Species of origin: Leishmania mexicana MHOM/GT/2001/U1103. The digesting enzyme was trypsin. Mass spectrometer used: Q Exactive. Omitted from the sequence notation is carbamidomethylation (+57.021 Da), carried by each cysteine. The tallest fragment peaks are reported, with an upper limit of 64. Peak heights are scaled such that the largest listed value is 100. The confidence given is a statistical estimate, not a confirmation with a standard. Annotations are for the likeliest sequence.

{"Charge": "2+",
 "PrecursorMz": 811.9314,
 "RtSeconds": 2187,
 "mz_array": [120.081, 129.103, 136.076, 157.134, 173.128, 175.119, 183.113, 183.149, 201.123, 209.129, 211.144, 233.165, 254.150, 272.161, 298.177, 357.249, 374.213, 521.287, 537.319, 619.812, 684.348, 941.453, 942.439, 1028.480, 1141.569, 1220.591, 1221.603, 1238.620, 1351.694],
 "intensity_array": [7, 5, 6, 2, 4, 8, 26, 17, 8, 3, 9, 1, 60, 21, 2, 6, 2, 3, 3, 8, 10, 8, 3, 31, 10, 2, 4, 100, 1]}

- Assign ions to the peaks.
  175.119 (y1 +R) | 374.213 (y3 +QA) | 521.287 (y4 +F) | 684.348 (y5 +Y) | 941.453 (y7 +QE) | 1028.480 (y8 +S) | 1141.569 (y9 +L) | 1238.620 (y10 +P) | 619.812 (y10^2) | 1351.694 (y11 +L) | 201.123 (b2 +LS) | 272.161 (b3 +A) | 1221.603 (y10-NH3) | 183.113 (b2-H2O) | 254.150 (b3-H2O) | 173.128 (a2) | 183.149 (internal LP-CO) | 211.144 (internal LP) | 298.177 (internal PLS) | 120.081 (immonium F) | 136.076 (immonium Y)

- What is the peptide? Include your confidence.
    LSALPLSQEYFQAR (0.99)

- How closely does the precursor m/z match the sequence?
  Computed m/z 811.9305, giving +1.1 ppm error.